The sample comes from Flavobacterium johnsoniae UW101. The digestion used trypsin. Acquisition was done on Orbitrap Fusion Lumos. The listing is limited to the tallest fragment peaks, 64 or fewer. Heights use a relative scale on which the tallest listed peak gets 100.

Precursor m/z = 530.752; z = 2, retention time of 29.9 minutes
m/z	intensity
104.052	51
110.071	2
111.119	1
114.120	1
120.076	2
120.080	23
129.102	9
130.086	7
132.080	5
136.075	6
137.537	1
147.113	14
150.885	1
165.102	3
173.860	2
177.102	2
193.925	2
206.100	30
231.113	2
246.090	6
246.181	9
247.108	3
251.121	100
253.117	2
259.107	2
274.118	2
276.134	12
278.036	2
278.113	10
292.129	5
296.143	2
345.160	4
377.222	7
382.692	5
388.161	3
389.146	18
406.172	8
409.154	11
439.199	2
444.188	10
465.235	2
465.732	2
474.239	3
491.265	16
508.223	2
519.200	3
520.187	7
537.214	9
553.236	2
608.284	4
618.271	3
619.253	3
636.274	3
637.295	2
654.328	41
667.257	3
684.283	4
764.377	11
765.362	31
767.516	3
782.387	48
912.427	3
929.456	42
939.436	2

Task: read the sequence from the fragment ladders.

Taking the precursor at m/z 530.752 with its charge of 2+, we get a neutral mass of 1059.489 Da.

Start at 19.018 (water plus a proton) and follow the y series from the C-terminus:
y1 147.113: +128.095 = K
y2 246.181: +99.068 = V
y3 377.222: +131.041 = M
y4 491.265: +114.043 = N
y5 654.328: +163.063 = Y
y6 782.387: +128.059 = Q
y7 929.456: +147.069 = F
How far from the last y ion to MH+? 131.04 = M

MFQYNMVK matches; calculated mass 1059.488 Da.

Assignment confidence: 0.99
Ions assigned: 104.052 is immonium M | 120.080 is immonium F | 129.102 is y1-H2O+ | 130.086 is y1-NH3+ | 136.075 is immonium Y | 147.113 is y1+ | 246.090 is int. NM | 246.181 is y2+ | 251.121 is a2+ | 276.134 is int. FQ | 278.113 is int. YN | 292.129 is int. QY | 345.160 is int. NMV | 377.222 is y3+ | 406.172 is int. QYN | 409.154 is int. YNM | 439.199 is int. FQY | 465.235 is y7++ | 474.239 is y4-NH3+ | 491.265 is y4+ | 508.223 is int. YNMV | 537.214 is int. QYNM | 654.328 is y5+ | 667.257 is b5-NH3+ | 684.283 is b5+ | 765.362 is y6-NH3+ | 782.387 is y6+ | 912.427 is y7-NH3+ | 929.456 is y7+